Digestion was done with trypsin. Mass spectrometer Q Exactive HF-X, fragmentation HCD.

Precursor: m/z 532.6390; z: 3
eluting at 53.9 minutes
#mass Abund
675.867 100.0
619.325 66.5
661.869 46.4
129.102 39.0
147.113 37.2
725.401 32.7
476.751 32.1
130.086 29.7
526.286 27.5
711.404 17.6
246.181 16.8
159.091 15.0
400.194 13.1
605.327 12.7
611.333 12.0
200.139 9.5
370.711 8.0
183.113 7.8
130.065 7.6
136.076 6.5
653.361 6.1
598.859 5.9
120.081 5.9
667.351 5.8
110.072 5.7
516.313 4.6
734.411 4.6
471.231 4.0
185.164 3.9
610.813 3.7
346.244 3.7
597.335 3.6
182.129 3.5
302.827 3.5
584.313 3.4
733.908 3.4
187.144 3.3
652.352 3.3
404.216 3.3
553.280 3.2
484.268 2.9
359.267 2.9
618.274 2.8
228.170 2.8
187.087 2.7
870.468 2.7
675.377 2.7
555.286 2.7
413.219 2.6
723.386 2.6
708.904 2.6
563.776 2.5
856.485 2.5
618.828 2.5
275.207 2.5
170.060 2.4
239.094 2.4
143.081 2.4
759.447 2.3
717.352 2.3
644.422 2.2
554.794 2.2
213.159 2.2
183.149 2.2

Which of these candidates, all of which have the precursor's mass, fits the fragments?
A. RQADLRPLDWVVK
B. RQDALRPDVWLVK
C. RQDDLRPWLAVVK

Answer: B
Ion types: b and y; matched: 9 for A, 15 for B and 6 for C.

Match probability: 0.99
Assigned peaks: 147.113 y1 | 246.181 y2 | 359.267 y3 | 759.447 y6 | 856.485 y7 | 598.859 y10 2+ | 400.194 b3 | 471.231 b4 | 584.313 b5 | 370.711 b6 2+ | 476.751 b8 2+ | 526.286 b9 2+ | 619.325 b10 2+ | 675.867 b11 2+ | 725.401 b12 2+ | 129.102 y1-H2O | 130.086 y1-NH3 | 228.170 y2-H2O | 711.404 y12-H2O 2+ | 723.386 b6-NH3 | 610.813 b10-NH3 2+ | 667.351 b11-NH3 2+ | 185.164 int(LV-CO) | 213.159 int(LV) | 159.091 W immonium